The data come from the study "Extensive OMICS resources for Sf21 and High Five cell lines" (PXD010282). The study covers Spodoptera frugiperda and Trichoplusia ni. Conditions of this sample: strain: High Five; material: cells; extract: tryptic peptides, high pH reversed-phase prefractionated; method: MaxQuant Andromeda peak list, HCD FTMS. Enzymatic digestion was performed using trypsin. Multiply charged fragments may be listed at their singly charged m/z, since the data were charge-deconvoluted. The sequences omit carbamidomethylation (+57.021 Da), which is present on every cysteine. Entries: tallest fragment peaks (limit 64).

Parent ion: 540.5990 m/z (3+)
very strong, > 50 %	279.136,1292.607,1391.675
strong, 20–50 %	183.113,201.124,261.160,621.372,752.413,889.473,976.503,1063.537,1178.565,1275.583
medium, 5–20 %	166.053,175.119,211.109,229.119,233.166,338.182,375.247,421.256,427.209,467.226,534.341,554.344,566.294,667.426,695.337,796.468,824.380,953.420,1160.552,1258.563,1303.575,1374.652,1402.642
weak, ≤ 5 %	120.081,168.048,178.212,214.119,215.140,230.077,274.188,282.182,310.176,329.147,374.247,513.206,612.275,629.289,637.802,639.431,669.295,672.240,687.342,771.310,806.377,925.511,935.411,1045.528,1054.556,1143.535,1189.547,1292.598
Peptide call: EVVNDSSHMSLFVR [confident]
Modifications: none
Elemental formula: C69H110N20O23S
Theoretical neutral mass: 1618.7773 Da
Precursor mass error: -1.3 ppm
Explained intensity: 69%
Cleavages seen: 12 of 13
From protein: Exosome complex component 10 homolog (LOC113502926, A0A7E5WIJ7)
Taxon: Trichoplusia ni
Matched peaks: 1292.61 y11+ | 1391.68 y12+ | 1178.57 y10+ | 889.47 y7+ | 1275.58 y11-NH3+ | 752.41 y6+ | 201.12 a2+ | 1063.54 y9+ | 621.37 y5+ | 261.16 internal LF | 976.50 y8+ | 1374.65 y12-NH3+ | 229.12 b2+ | 175.12 y1+ | 421.26 y3+ | 1160.55 y10-H2O+ | 211.11 b2-H2O+ | 233.17 internal LF-CO | 534.34 y4+ | 230.08 internal ND | 214.12 internal VN | 637.80 y11-H2O++ | 120.08 imm(F) | 274.19 y2+ | 329.15 internal VND | 1045.53 y9-H2O+ | 310.18 b3-H2O+ | 687.34 y12-H2O++